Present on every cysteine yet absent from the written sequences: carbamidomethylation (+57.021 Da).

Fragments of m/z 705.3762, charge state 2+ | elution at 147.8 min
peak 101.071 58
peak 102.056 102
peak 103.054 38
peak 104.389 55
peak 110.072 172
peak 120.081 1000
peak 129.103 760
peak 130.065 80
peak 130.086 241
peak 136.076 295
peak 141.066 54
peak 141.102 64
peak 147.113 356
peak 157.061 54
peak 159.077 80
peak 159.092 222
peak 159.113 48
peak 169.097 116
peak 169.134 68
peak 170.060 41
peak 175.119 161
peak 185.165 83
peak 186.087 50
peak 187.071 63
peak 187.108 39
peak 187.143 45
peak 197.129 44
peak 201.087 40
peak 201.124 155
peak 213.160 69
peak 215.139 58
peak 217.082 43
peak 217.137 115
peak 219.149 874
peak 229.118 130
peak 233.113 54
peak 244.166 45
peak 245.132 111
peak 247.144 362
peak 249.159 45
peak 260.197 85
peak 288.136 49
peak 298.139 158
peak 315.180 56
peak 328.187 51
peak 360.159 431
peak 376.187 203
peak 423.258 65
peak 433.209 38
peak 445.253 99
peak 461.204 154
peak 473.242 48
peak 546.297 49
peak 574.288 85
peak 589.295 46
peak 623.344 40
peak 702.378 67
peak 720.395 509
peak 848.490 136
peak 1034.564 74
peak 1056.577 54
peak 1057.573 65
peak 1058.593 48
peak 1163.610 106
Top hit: FVEWKPAEYLK
Estimated confidence: secure, 99%
Alternatives: none
Molecular formula: C70H100N14O17 | Intensity explained: 70% | Bond coverage: 8 of 10 | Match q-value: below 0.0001 | Species: Bordetella bronchiseptica | Observed mass: 1408.738 Da | Stretches of unproven order: F1-V2, A7-E8
Assigned peaks: y1 +K at 147.113, y2 +L at 260.197, y3 +Y at 423.258, y5 +AE at 623.344, y6 +P at 720.395, y7 +K at 848.490, y8 +W at 1034.564, y9 +E at 1163.610, b2 +FV at 247.144, b3 +E at 376.187, y1-H2O at 129.103, y1-NH3 at 130.086, y6-H2O at 702.378, a2 at 219.149, PA-CO internal at 141.102, PA internal at 169.097, AE internal at 201.087, VE-CO internal at 201.124, VE internal at 229.118, PAE internal at 298.139, WK internal at 315.180, PAEY internal at 461.204, PAEYL internal at 574.288, imm. E at 102.056, imm. F at 120.081, imm. Y at 136.076, imm. W at 159.092

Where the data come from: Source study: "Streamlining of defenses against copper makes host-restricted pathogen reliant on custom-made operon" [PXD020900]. The origin of the sample is Bordetella bronchiseptica. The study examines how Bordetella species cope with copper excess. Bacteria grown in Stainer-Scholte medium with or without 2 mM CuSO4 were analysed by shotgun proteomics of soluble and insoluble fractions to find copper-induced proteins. The sample: material: cells; medium: Stainer-Scholte medium. For digestion, trypsin was used. The experiment used Q Exactive as its mass spectrometer.